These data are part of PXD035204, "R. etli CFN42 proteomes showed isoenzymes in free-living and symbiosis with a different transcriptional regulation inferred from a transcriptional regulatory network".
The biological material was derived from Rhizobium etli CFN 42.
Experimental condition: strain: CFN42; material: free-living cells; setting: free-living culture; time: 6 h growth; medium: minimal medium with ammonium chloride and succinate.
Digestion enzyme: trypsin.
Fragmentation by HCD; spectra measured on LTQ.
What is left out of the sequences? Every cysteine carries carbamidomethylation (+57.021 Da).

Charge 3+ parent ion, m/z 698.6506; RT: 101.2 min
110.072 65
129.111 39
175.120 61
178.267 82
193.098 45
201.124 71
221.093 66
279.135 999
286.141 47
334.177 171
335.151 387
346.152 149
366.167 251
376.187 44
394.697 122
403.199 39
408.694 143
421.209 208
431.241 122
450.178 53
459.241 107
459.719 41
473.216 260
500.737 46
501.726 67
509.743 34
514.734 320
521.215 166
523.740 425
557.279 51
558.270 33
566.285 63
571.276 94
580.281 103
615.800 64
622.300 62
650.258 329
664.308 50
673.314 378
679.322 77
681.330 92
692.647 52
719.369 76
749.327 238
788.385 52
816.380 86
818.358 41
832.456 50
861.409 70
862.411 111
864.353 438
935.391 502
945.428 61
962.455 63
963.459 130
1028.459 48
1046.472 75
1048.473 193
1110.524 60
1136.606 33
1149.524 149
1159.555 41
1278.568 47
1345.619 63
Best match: (pyro)-QPHIYGHETLADVEADCR (confident, 99%)
Modifications: cyclisation to pyroglutamate on the N-terminus
Formula: C89H132N26O31S
Calculated mass: 2092.9273 Da
Protein match: 3-dehydroquinate dehydratase (aroQ, Q2K7W7)
Position in protein: 19-36
Organism: Rhizobium etli
Observed mass: 2092.930 Da
Residues the ladder does not order: Q1-H3
Peak labels: 110.072 (Imm-H); 175.120 (y1); 193.098 (internal-YG-CO); 221.093 (internal-YG); 286.141 (internal-ADV); 334.177 (internal-IYG); 335.151 (y2); 346.152 (b3); 408.694 (b7++); 431.241 (a4); 450.178 (y3); 459.241 (b4); 473.216 (b8++); 514.734 (b9-H2O++); 521.215 (y4); 523.740 (b9++); 571.276 (b10-H2O++); 580.281 (b10++); 615.800 (b11++); 622.300 (b5); 650.258 (y5); 664.308 (b12-H2O++); 673.314 (b12++); 679.322 (b6); 692.647 (prec-H2O+++); 749.327 (y6); 788.385 (a7); 816.380 (b7); 818.358 (y14++); 864.353 (y7); 935.391 (y8); 945.428 (b8); 1028.459 (b9-H2O); 1046.472 (b9); 1048.473 (y9); 1149.524 (y10); 1159.555 (b10); 1278.568 (y11); 1345.619 (b12)